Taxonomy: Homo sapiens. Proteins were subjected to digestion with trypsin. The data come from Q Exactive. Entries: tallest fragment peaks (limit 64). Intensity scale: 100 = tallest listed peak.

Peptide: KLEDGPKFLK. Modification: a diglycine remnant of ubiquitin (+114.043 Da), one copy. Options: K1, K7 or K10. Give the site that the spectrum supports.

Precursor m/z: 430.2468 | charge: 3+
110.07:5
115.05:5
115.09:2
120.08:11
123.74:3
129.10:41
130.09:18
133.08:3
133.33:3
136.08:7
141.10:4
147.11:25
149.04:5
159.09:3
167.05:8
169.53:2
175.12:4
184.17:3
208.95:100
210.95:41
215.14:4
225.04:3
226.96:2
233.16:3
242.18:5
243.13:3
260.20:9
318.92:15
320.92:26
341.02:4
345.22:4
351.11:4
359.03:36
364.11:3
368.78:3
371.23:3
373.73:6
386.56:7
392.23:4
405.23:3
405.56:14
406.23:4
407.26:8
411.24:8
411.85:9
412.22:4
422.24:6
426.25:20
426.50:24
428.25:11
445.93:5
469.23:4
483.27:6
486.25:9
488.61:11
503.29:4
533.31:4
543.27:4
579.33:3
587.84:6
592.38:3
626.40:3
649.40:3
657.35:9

Localized to K7: KLEDGPK(+114.04)FLK. y1+ at 147.11, y2+ at 260.20 and y3+ at 407.26 will fit K7 but will not fit K10. Agreement with b2+ at 242.18, y5++ at 373.73 and b4+ at 486.25 is found for K7 but not for K1.

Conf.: 99%
Annotation:
m/z 129.10: y1-H2O+
m/z 147.11: y1+
m/z 130.09: y1-NH3+
m/z 120.08: immonium F
m/z 260.20: y2+
m/z 486.25: b4+
m/z 407.26: y3+
m/z 373.73: y5++
m/z 242.18: b2+
m/z 469.23: b4-NH3+
m/z 371.23: b3+
m/z 649.40: y4+